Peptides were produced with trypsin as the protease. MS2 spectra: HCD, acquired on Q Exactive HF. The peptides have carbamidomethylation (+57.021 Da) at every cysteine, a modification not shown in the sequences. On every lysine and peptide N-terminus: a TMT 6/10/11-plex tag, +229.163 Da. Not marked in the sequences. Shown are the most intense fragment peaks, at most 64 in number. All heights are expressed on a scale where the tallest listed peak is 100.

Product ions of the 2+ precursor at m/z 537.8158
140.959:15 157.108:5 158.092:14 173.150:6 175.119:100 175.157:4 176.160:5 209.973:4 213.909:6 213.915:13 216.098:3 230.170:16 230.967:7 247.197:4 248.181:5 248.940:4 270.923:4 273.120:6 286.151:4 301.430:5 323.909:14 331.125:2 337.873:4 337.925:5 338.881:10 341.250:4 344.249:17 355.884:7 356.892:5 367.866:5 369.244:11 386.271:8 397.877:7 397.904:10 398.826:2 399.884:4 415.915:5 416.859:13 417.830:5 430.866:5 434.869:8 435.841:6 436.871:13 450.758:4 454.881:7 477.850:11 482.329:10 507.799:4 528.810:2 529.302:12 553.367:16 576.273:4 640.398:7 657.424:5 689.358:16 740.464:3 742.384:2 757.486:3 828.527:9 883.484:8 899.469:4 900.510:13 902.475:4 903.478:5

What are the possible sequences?
RLASQDR
ID confidence: high
Could also be: -

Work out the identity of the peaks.
y1 = 175.119; b3-NH3 = 553.367; whole tag = 230.170; y6 = 689.358; y1-NH3 = 158.092; b6 = 900.510; parent-NH3^2 = 529.302; b2-NH3 = 482.329; b1 = 386.271; b6-NH3 = 883.484; b4-NH3 = 640.398; y2-NH3 = 273.120; b4 = 657.424; y1-H2O = 157.108; y5 = 576.273; b6^2 = 450.758; internal SQ = 216.098; parent-H2O^2 = 528.810; internal SQD = 331.125

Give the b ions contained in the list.
b1, b4 and b6.

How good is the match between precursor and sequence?
Using the theoretical m/z of 537.8145, one obtains an error of +2.4 ppm.

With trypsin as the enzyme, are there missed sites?
missed=1; after R1.